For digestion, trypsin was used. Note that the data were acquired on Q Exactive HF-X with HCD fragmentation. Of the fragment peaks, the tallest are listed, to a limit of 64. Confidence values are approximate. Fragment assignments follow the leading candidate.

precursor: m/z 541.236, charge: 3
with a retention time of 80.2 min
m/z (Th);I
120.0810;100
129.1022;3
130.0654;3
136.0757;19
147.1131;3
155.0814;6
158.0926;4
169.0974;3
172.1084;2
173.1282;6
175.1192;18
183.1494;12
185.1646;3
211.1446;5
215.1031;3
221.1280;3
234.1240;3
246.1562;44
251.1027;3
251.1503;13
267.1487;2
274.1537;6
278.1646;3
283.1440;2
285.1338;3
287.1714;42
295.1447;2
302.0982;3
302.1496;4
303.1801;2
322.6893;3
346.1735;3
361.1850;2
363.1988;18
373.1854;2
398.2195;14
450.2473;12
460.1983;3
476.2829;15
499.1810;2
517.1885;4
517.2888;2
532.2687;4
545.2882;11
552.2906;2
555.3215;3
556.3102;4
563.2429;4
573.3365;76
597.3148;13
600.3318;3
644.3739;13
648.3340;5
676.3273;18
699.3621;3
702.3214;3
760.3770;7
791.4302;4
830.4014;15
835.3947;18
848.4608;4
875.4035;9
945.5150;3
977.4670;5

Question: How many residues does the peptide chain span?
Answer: 13 residues in total.

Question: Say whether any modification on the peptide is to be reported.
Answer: No, nothing to report.

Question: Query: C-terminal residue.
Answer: Residue: arginine (R).

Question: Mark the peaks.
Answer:
y1 +R: 175.1192
y2 +Q: 303.1801
y3 +F: 450.2473
y4 +F: 597.3148
y5 +Y: 760.3770
y6 +D: 875.4035
b5: 517.1885
y1-NH3: 158.0926
b5-H2O: 499.1810
internal-DDA: 302.0982
immonium F: 120.0810
immonium Y: 136.0757

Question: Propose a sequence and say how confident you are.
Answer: SQDDAMVDYFFQR (prob. 99%)

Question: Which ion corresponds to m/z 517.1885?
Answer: m/z 517.1885 corresponds to b5, i.e. the first 5 residues (SQDDA), charge 1+.

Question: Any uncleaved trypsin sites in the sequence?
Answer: No.

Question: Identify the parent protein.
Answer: Pumilio homolog 1 (PUM1, Q14671), residues 75 to 87.